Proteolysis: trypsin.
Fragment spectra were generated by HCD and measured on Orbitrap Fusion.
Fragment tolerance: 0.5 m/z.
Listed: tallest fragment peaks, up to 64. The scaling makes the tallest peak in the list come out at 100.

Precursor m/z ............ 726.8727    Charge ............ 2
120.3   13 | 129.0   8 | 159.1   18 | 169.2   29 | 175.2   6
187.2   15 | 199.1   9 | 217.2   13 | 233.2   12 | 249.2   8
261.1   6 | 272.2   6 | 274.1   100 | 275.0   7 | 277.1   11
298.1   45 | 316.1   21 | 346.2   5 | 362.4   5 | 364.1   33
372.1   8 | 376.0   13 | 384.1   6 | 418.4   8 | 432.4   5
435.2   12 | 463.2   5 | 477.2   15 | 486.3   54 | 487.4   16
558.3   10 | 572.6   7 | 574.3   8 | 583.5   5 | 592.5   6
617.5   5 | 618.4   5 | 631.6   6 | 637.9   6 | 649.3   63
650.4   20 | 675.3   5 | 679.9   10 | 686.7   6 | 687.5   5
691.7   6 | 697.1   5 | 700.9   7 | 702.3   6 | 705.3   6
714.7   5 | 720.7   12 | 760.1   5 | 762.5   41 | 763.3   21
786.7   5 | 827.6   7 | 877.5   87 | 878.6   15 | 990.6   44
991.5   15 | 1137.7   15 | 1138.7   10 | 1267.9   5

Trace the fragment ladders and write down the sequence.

A neutral mass of 1451.731 Da follows from the precursor at m/z 726.8727 with charge 2+.

Reading from the C-terminal end, the y series starts at water plus a proton (19.018):
y1 175.2: +156.2 = R
y2 274.1: +98.9 = V
y4 486.3: +212.2 = a gap that could be D + P, or L/I + V
y5 649.3: +163.0 = Y
y6 762.5: +113.2 = L/I
y7 877.5: +115.0 = D
y8 990.6: +113.1 = L/I
y9 1137.7: +147.1 = F
What is left from the last y ion to MH+: 315.0 = a gap that could be E + W

b series from the N-terminal end, starting value H+ (1.007):
b? 187.2: +186.2 = a gap that could be W, or A + D, or E + G, or S + V
b? 316.1: +128.9 = E
b? 463.2: +147.1 = F

These steps get as far as [186.2]EFLDLY[212.2]VR, leaving the gaps open. Mass does not tell L from I, so L stands for either.

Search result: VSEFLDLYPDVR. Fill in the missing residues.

VS weighs 186.100, for the gap of 186.2.
PD weighs 212.080, for the gap of 212.2.
Calculated mass 1451.730 Da; observed 1451.731 Da.

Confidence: firm
Explained peaks: 175.2 [y1], 274.1 [y2], 486.3 [y4], 649.3 [y5], 762.5 [y6], 877.5 [y7], 990.6 [y8], 1137.7 [y9], 187.2 [b2], 316.1 [b3], 463.2 [b4], 169.2 [b2-18], 298.1 [b3-18], 558.3 [b5-18], 159.1 [a2], 120.3 [F immonium], 487.4 [y4+i], 650.4 [y5+i], 763.3 [y6+i], 878.6 [y7+i], 991.5 [y8+i], 1138.7 [y9+i]